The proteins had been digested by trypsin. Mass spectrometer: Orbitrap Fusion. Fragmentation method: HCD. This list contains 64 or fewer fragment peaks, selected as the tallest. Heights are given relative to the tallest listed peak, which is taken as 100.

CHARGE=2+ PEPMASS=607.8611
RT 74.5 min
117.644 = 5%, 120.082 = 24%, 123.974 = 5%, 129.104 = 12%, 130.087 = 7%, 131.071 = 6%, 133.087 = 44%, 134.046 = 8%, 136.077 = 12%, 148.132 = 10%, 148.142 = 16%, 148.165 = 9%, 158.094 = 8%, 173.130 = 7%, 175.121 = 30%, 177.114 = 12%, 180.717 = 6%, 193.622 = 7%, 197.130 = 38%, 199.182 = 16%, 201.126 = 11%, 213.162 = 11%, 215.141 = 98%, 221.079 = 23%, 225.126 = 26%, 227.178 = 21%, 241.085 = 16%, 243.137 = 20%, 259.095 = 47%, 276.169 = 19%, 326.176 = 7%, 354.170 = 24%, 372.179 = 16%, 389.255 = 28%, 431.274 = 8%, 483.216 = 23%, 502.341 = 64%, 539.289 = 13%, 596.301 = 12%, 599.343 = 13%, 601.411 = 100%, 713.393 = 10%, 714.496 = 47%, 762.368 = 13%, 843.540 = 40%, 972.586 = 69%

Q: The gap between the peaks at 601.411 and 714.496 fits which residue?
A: The separation is 113.085, consistent with leucine or isoleucine (L/I) at residue mass 113.084.

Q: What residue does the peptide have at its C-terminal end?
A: The residue is arginine (R).

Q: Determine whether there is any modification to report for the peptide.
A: None.

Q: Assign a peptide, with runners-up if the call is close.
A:
#1 EIEEIVLLTR, very high

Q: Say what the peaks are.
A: 601.41 -> y5, 215.14 -> a2, 972.59 -> y8, 502.34 -> y4, 259.10 -> internal EE, 714.50 -> y6, 843.54 -> y7, 175.12 -> y1, 389.26 -> y3, 225.13 -> b2-H2O, 354.17 -> b3-H2O, 483.22 -> b4-H2O, 227.18 -> internal LL, 243.14 -> b2, 276.17 -> y2, 372.18 -> b3, 199.18 -> internal LL-CO, 241.09 -> internal EE-H2O, 599.34 -> parent-NH3++, 596.30 -> b5-H2O, 213.16 -> internal IV, 158.09 -> y1-NH3

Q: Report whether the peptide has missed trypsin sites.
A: None present.

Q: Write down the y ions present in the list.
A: y1, y2, y3, y4, y5, y6, y7 and y8.

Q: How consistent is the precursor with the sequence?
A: theoretical_mz=607.8532; error=+13.0 ppm.

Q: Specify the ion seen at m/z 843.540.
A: For m/z 843.540, the assignment is y7: the last 7 residues (EIVLLTR), charge 1+.